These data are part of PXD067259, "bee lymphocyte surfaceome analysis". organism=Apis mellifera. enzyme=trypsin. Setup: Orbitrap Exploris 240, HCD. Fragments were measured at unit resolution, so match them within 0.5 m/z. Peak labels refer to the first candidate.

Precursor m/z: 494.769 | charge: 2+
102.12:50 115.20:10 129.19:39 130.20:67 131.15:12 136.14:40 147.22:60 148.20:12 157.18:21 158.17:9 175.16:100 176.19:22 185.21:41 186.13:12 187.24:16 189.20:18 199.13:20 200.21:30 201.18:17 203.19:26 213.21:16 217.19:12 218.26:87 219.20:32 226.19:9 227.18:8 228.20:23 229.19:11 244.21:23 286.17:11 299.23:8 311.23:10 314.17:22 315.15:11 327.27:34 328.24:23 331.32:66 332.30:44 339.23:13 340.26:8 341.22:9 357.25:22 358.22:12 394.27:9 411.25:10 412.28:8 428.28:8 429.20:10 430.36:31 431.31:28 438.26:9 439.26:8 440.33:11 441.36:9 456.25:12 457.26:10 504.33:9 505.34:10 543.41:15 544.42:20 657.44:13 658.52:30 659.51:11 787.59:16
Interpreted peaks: 147.22 -> y(1), 218.26 -> y(2), 331.32 -> y(3), 430.36 -> y(4), 543.41 -> y(5), 657.44 -> y(6), 203.19 -> b(2), 129.19 -> y(1)-H2O, 130.20 -> y(1)-NH3, 200.21 -> y(2)-H2O, 185.21 -> b(2)-H2O, 314.17 -> b(3)-H2O, 428.28 -> b(4)-H2O, 429.20 -> b(4)-NH3, 175.16 -> a(2)
Best hit: DSENLVIAK [99%]
Formula: C42H73N11O16; Share of listed intensity explained: 43%; Bond coverage: 7 of 8; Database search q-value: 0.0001; Neutral mass: 987.523 Da; Residues whose order the peaks leave open: D1-S2